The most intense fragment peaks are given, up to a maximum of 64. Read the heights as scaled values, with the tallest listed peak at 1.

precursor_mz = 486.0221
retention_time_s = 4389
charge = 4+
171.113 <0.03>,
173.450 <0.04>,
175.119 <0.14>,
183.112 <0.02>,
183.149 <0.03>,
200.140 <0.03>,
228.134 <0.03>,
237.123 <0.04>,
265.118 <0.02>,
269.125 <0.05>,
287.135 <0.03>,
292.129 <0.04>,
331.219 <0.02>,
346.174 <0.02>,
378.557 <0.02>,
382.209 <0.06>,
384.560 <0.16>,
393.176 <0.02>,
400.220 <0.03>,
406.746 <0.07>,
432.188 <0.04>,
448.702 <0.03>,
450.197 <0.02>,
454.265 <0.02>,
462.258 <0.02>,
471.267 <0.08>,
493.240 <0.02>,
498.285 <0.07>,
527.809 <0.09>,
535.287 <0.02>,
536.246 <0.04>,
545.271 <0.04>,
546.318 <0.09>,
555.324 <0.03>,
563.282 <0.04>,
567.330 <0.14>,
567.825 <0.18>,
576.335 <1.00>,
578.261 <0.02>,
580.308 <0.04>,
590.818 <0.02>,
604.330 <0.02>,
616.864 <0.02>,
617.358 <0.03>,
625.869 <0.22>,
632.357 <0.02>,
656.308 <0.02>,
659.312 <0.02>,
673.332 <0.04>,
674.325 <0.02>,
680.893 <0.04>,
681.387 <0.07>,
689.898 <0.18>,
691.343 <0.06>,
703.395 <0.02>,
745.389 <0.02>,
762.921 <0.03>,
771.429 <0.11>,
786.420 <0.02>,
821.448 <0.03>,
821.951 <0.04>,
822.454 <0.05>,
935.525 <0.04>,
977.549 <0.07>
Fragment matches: {"b2": 171.11, "y1": 175.12, "a3": 200.14, "b3": 228.13, "int TY-CO": 237.12, "int TY": 265.12, "int GGAT": 287.14, "int YQ": 292.13, "y2": 331.22, "b5-H2O": 382.21, "y9^3": 384.56, "int TYQ": 393.18, "b5": 400.22, "y6^2": 406.75, "y7-H2O^2": 462.26, "y7^2": 471.27, "y8^2": 527.81, "a6": 535.29, "b6-H2O": 545.27, "b6": 563.28, "y9-H2O^2": 567.33, "y9-NH3^2": 567.83, "y9^2": 576.34, "y10-H2O^2": 616.86, "y10-NH3^2": 617.36, "y10^2": 625.87, "b7-H2O": 673.33, "y11-H2O^2": 680.89, "y11-NH3^2": 681.39, "y11^2": 689.90, "b7": 691.34, "y12-NH3^2": 762.92, "y12^2": 771.43, "y13^2": 821.95, "y13^2 iso1": 822.45}
Likeliest peptide: IGGATYQVPIEVRPERR
Confidence: 99%
Runners-up: none in contention
Mods: none; Molecular formula: C85H141N27O25; Precursor mass error: +0.1 ppm; Bonds covered: 12 of 16; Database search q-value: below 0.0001; Precursor neutral mass: 1940.059 Da; Residues the ladder does not order: I1-G2, V12-E15

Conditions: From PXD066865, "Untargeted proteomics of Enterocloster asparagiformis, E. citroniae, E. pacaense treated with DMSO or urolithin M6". Experimental condition: material: cell lysate; treatment: vehicle (DMSO); time: 4 h. Cleaved with trypsin. Data acquired on Orbitrap Fusion.